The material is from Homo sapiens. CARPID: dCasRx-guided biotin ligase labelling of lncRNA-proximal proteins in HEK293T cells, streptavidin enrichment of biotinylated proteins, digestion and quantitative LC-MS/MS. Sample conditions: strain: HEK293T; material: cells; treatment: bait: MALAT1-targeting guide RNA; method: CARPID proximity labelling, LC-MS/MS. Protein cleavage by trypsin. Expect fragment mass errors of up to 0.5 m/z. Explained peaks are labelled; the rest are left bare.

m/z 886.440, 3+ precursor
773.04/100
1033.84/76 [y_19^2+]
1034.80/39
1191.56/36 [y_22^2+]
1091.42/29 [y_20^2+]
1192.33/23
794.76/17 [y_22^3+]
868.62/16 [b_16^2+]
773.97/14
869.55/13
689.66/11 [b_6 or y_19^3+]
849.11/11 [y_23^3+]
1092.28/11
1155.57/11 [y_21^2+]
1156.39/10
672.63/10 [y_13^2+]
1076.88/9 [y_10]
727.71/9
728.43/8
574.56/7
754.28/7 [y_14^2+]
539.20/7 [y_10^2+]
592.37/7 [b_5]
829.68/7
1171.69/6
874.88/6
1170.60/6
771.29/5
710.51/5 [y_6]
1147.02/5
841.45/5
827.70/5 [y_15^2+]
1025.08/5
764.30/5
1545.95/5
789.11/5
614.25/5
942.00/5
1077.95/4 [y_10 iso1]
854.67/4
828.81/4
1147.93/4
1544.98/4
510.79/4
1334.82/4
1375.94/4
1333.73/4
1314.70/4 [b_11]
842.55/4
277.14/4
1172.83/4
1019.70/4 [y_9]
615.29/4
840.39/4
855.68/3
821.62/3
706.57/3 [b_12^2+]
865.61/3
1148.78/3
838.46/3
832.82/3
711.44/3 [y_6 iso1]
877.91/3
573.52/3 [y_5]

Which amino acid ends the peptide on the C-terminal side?
Arginine (R).

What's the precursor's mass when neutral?
(m/z − 1.00728) × 3 = 2656.298 Da.

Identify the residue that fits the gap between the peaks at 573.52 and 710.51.
Between the peaks lies a gap of 136.99, matching histidine (H), for which the residue mass is 137.06.

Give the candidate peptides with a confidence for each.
{"IYAEDPSNNFM(diox)PVAGPLVHLSTPR": "90%"}

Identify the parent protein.
Methylcrotonoyl-CoA carboxylase subunit alpha, mitochondrial (MCCC1, Q96RQ3), residues 386 to 409.